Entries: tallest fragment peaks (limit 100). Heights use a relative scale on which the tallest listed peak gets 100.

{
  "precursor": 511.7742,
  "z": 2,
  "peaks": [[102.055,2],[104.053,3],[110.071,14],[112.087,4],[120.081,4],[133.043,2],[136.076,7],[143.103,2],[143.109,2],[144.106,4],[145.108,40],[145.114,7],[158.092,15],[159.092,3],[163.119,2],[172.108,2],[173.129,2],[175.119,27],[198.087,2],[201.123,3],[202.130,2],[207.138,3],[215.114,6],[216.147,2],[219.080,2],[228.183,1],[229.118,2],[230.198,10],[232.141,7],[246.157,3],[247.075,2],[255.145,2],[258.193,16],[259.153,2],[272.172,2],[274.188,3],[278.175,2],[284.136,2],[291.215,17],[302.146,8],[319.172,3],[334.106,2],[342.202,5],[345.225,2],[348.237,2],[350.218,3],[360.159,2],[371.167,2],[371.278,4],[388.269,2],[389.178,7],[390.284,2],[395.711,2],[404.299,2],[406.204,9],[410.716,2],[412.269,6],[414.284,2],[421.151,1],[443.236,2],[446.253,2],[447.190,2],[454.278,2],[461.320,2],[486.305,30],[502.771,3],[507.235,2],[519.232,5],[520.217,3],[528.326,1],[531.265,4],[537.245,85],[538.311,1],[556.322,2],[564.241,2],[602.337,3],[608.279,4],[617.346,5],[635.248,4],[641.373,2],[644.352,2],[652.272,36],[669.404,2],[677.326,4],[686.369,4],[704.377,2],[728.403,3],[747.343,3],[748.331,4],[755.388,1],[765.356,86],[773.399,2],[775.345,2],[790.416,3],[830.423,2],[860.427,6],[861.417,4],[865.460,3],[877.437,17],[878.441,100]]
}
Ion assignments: 175.119 -> y1 +R; 232.141 -> y2 +G; 319.172 -> y3 +S; 406.204 -> y4 +S; 537.245 -> y5 +M; 652.272 -> y6 +D; 765.356 -> y7 +L; 258.193 -> b1 +[+144.1021]-L; 371.278 -> b2 +L; 486.305 -> b3 +D; 617.346 -> b4 +M; 704.377 -> b5 +S; 158.092 -> y1-NH3; 215.114 -> y2-NH3; 302.146 -> y3-NH3; 389.178 -> y4-NH3; 519.232 -> y5-H2O; 520.217 -> y5-NH3; 635.248 -> y6-NH3; 747.343 -> y7-H2O; 748.331 -> y7-NH3; 686.369 -> b5-H2O; 773.399 -> b6-H2O; 830.423 -> b7-H2O; 230.198 -> a1; 502.771 -> precursor-H2O++; 201.123 -> int LD-CO; 219.080 -> int MS; 229.118 -> int LD; 247.075 -> int DM; 334.106 -> int DMS; 360.159 -> int LDM; 447.190 -> int LDMS; 104.053 -> immonium M; 112.087 -> immonium R-NH3; 145.108 -> intact tag
Hits:
1. [+144.1021]-LLDMSSGR (very high)
Elemental formula: C39[13C]3H75N12[15N]O14S
Calculated monoisotopic mass: 1021.5348 Da
Precursor error: -0.9 ppm
Matched intensity: 60%
Backbone bonds with an ion: 7 of 7
Organism: Mus musculus
Peptide ends: one end was not made by the enzyme
Residues the ladder does not order: none

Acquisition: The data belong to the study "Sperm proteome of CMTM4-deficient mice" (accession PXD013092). Sample species: Mus musculus. Experimental condition: material: sperm; itraq mix: Cmtm4 knockout and wild type. Protein digestion was performed with trypsin. The mass spectrometer was Q Exactive.